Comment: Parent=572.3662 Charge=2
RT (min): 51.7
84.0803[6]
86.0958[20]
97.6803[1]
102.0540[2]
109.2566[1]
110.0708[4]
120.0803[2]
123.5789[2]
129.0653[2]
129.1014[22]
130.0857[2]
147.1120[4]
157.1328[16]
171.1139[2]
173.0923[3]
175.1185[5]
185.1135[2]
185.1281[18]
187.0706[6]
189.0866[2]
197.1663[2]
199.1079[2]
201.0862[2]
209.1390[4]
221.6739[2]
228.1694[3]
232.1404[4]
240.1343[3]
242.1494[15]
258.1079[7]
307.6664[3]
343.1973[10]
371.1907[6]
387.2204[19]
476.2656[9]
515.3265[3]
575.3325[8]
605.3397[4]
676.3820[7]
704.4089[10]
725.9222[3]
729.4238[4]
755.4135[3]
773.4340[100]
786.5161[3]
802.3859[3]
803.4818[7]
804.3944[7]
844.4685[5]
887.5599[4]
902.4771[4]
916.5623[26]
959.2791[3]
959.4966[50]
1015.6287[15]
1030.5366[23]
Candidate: KVLVVYLGPR
Conf.: high, 99%
Modifications: none
Matched intensity: 19%
Species: Toxoplasma gondii
Precursor neutral mass: 1142.718 Da
Order not shown by the fragments: Y6-P9
Assignments: 175.1185 (y1) | 605.3397 (y5) | 704.4089 (y6) | 803.4818 (y7) | 916.5623 (y8) | 1015.6287 (y9) | 228.1694 (b2) | 84.0803 (Imm-K-NH3) | 86.0958 (Imm-L/I)
Probably mixed in: IAGEPTVMIGR [z=2] - 185.1281 (b2) | 232.1404 (y2) | 242.1494 (b3) | 371.1907 (b4) | 476.2656 (y4) | 575.3325 (y5) | 676.3820 (y6) | 773.4340 (y7) | 902.4771 (y8) | 959.4966 (y9) | 1030.5366 (y10)

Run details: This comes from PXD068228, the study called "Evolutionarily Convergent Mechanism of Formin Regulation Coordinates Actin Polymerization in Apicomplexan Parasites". organism=Toxoplasma gondii ME49. Conditions of this sample: strain: ME49; extract: in-gel tryptic digest. Proteins were cut into peptides with trypsin. Spectra were acquired on Orbitrap Eclipse.